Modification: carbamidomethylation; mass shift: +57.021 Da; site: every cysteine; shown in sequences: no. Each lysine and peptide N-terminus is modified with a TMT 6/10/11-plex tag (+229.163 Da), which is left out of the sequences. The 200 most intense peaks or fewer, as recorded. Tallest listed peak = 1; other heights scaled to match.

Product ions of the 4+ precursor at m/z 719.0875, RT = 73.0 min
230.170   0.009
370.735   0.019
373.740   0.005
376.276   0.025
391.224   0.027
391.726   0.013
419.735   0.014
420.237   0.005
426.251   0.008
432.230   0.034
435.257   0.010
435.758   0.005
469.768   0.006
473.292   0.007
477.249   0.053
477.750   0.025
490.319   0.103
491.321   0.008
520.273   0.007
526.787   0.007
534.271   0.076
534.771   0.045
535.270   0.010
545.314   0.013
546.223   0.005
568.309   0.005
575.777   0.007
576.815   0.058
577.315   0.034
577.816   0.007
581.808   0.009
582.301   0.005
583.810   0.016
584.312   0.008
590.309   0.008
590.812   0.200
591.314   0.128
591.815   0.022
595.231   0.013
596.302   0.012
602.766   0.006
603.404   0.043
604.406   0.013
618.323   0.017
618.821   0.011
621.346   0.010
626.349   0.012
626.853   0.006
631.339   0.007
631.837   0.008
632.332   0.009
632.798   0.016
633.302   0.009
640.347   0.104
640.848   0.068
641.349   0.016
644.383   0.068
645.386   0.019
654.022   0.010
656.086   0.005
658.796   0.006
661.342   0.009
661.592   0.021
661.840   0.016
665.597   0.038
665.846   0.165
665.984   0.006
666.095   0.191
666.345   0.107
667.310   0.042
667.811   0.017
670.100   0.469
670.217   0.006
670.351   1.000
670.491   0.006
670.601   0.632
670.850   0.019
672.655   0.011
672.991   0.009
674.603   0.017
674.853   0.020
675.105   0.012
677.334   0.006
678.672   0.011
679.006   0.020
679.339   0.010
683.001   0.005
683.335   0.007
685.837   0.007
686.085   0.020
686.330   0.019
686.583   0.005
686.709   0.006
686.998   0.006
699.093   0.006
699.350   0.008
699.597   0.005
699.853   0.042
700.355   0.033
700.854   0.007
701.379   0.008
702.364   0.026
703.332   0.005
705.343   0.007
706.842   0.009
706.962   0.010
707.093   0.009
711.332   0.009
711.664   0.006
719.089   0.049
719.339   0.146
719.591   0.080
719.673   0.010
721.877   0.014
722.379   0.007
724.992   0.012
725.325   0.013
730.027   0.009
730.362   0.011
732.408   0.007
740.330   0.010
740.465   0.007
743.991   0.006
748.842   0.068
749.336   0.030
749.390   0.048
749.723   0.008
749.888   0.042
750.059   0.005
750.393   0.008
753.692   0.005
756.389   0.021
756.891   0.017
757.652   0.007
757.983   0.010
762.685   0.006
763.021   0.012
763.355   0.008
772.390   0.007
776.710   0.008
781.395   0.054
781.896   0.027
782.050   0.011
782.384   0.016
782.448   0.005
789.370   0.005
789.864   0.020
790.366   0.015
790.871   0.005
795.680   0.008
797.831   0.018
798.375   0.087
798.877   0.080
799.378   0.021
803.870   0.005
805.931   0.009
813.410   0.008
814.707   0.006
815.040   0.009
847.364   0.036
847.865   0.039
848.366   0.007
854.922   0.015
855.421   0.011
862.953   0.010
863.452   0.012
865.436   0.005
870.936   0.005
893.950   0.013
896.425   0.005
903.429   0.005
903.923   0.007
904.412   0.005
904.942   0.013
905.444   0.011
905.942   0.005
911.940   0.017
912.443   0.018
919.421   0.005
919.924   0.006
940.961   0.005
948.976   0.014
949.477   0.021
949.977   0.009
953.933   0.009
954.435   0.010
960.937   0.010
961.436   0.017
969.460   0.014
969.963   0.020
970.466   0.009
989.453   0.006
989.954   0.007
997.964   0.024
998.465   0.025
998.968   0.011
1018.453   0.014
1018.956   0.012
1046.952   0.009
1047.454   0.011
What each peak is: 230.170: tag ion | 370.735: y4++ | 376.276: y1 | 391.224: b5++ | 391.726: b5++ isotope | 419.735: b6++ | 420.237: b6++ isotope | 426.251: y5-H2O++ | 432.230: b2 | 435.257: y5++ | 435.758: y5++ isotope | 469.768: y6-H3PO4++ | 473.292: y2-NH3 | 477.249: b7++ | 477.750: b7++ isotope | 490.319: y2 | 491.321: y2 isotope | 526.787: y7-H3PO4++ | 534.271: b8++ | 534.771: b8++ isotope | 535.270: b8++ 2nd isotope | 545.314: b3 | 575.777: y7++ | 581.808: b9-H2O++ | 582.301: b9-NH3++ | 583.810: y8-H3PO4++ | 584.312: y8-H3PO4++ isotope | 590.812: b9++ | 591.314: b9++ isotope | 591.815: b9++ 2nd isotope | 603.404: y3 | 604.406: y3 isotope | 631.339: b10-H2O++ | 631.837: b10-NH3++ | 632.798: y8++ | 633.302: y8++ isotope | 640.347: b10++ | 640.848: b10++ isotope | 641.349: b10++ 2nd isotope | 644.383: b4 | 645.386: b4 isotope | 667.310: y9-H3PO4++ | 667.811: y9-H3PO4++ isotope | 719.089: p++++ | 719.339: p++++ isotope | 719.591: p++++ 2nd isotope | 721.877: b11++ | 722.379: b11++ isotope | 740.465: y4 | 743.991: y16+++ | 748.842: y10-H3PO4++ | 756.389: b12-H3PO4++ | 756.891: b12-H3PO4++ isotope | 757.652: b17+++ | 757.983: b17+++ isotope | 797.831: y10++ | 798.375: y11-H3PO4++ | 798.877: y11-H3PO4++ isotope | 799.378: y11-H3PO4++ 2nd isotope | 813.410: b13-H3PO4++ | 814.707: y18+++ | 815.040: y18+++ isotope | 847.364: y11++ | 847.865: y11++ isotope | 848.366: y11++ 2nd isotope | 854.922: y12-H3PO4++ | 855.421: y12-H3PO4++ isotope | 911.940: y13-H3PO4++ | 912.443: y13-H3PO4++ isotope | 919.421: b14++ | 919.924: b14++ isotope | 953.933: b15-H3PO4++ | 954.435: b15-H3PO4++ isotope | 960.937: y13++ | 961.436: y13++ isotope | 969.460: y14-H3PO4++ | 969.963: y14-H3PO4++ isotope | 970.466: y14-H3PO4++ 2nd isotope | 997.964: y15-H3PO4++ | 998.465: y15-H3PO4++ isotope | 998.968: y15-H3PO4++ 2nd isotope | 1046.952: y15++ | 1047.454: y15++ isotope
Top hit: SDIVHGDNIVYS[Phospho]NNS[Phospho]EHLNK - high, 99%
Mods: phosphorylation on S12 and phosphorylation on S15
Chemical formula: C111[13C]8H189N31[15N]2O45P2
Monoisotopic mass: 2872.3200 Da
Matched intensity: 37%
Backbone bonds with an ion: 18 of 19
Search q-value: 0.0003
From protein: Uncharacterized protein (PF3D7_0410900, Q9U0H9)
Protein positions: 663-682
Taxon: Plasmodium falciparum
Observed mass: 2872.321 Da
Stretches of unproven order: S1-D2

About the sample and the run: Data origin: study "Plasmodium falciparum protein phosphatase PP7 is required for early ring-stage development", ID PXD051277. The specimen is from Plasmodium falciparum 3D7. Sample conditions: strain: 3D7 DiCre PP7-HA:loxP; material: schizonts (saponin-lysed parasite pellet); medium: RPMI 1640 with Albumax II in human erythrocytes; extract: SMOAC phosphopeptide enrichment, basic reversed-phase fractionation; tmt channels: vehicle (DMSO) vs rapamycin-induced PP7 disruption, 5 each; fraction: fraction 4. The proteins underwent trypsin digestion. Instrument = Orbitrap Eclipse; fragmentation = CID.